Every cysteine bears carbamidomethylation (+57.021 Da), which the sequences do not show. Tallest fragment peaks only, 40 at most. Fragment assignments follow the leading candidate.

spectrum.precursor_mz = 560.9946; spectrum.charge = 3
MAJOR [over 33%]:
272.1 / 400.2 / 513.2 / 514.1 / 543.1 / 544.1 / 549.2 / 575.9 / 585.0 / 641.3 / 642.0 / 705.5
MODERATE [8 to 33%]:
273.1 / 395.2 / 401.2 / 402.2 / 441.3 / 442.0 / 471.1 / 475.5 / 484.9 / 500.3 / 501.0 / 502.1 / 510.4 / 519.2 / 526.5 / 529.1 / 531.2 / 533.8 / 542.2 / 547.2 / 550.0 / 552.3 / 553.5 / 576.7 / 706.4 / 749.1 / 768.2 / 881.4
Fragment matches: 272.1 = y2 +PR | 400.2 = y3 +Q | 513.2 = y4 +L | 749.1 = y13^2 | 395.2 = b4 | 768.2 = b7 +PYL | 881.4 = b8 +L | 441.3 = b8^2 | 484.9 = b9^2 +S | 585.0 = b11^2 +SL | 641.3 = b12^2 +L | 705.5 = b13^2 +Q | 575.9 = b11-18^2 | 514.1 = y4+i
Peptide call: SPPLPYLLSSLLQPR 99%
Elemental formula: C79H129N19O21; Monoisotopic mass: 1679.9610 Da; Intensity explained: 49%; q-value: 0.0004; Residues the ladder does not order: S1-P2, P3-L4, P5-L7, S10-L11, P14-R15

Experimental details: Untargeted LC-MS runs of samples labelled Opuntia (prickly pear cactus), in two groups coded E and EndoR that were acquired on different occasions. Proteins were proteolysed with trypsin. MS/MS fragmentation: CID. MS2 resolution: low (0.5 m/z tolerance).